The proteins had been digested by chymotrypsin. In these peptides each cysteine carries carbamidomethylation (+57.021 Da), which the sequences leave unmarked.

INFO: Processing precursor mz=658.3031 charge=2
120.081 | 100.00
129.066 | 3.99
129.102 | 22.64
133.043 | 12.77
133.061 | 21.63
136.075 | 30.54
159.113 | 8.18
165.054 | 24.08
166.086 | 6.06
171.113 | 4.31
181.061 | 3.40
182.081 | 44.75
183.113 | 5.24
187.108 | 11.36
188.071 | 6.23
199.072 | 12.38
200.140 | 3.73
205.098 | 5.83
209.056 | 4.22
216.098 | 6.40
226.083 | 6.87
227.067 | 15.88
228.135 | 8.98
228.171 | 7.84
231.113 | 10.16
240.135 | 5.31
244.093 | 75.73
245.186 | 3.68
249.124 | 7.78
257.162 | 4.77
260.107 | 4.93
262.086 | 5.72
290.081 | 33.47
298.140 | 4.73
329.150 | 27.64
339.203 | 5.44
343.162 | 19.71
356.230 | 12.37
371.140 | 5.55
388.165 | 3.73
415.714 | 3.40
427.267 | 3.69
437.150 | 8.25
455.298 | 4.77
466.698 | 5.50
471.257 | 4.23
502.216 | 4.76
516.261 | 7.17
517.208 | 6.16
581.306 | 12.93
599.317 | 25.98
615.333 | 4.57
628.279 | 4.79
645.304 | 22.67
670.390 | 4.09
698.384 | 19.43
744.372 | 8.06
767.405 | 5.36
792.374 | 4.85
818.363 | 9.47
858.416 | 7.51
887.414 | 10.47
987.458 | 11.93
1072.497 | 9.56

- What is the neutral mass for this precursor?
  1314.592 Da = 2 × (m/z − 1.00728).

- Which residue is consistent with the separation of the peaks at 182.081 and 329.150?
  The two peaks differ by 147.069; this matches phenylalanine (F), residue mass 147.068.

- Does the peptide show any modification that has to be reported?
  Nope.

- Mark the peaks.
  182.081  y1 +Y
329.150  y2 +F
244.093  b2 +DQ
343.162  b3 +V
471.257  b4 +K
599.317  b5 +Q
698.384  b6 +V
858.416  b7 +C
987.458  b8 +E
226.083  b2-H2O
227.067  b2-NH3
581.306  b5-H2O
216.098  a2
670.390  a6
200.140  internal QV-CO
228.135  internal QV
228.171  internal VK
257.162  internal KQ
260.107  internal VC
262.086  internal CE-CO
290.081  internal CE
356.230  internal QVK
388.165  internal QVC
437.150  internal CEF
455.298  internal VKQV
516.261  internal KQVC
517.208  internal QVCE
120.081  Imm-F
133.043  Imm-C(cam)
136.075  Imm-Y

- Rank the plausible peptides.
  1. DQVKQVCEFY (confident)

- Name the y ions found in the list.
  y1 and y2.

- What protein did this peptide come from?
  V-type proton ATPase subunit (vha-16, Q95YD5), residues 259 to 268.